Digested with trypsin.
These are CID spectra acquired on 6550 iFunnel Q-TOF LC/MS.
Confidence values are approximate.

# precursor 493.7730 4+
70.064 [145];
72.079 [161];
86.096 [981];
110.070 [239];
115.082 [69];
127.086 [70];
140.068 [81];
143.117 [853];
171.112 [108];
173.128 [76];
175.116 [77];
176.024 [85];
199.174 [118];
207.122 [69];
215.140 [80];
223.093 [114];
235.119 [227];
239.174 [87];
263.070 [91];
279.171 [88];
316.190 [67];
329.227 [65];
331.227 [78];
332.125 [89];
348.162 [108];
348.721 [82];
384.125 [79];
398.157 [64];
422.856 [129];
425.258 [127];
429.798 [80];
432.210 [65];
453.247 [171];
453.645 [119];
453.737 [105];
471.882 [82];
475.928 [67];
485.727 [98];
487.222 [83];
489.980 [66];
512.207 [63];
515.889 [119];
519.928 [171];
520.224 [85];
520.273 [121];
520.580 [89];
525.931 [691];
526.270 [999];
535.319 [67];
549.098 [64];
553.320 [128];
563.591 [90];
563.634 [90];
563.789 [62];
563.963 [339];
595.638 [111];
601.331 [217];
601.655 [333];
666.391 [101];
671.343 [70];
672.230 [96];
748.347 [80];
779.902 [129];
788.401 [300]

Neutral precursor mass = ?
Computed: 1971.063 Da. Method: (m/z − 1.00728) × 4.

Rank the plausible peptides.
{"GLLLPHTTTDQELQHLR": "confident"}

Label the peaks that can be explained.
  70.06 imm. P
  86.10 imm. L/I
  110.07 imm. H
  143.12 a2+
  171.11 b2+
  175.12 y1+
  207.12 PH-CO internal
  235.12 PH internal
  425.26 y3+
  453.25 y7-H2O++
  453.74 y7-NH3++
  525.93 y13+++
  526.27 y13+++ iso1
  553.32 y4+
  563.63 y14+++
  601.33 y15+++
  666.39 y5+
  671.34 y11++
  788.40 y13++

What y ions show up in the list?
y1, y3, y4, y5, y11, y13, y14 and y15.

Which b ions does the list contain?
b2.

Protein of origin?
Eukaryotic translation initiation factor 6 (EIF6, W9RQ79, Morus notabilis), residues 238 to 254.

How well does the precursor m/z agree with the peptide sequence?
The error is +4.6 ppm relative to the theoretical m/z of 493.7707.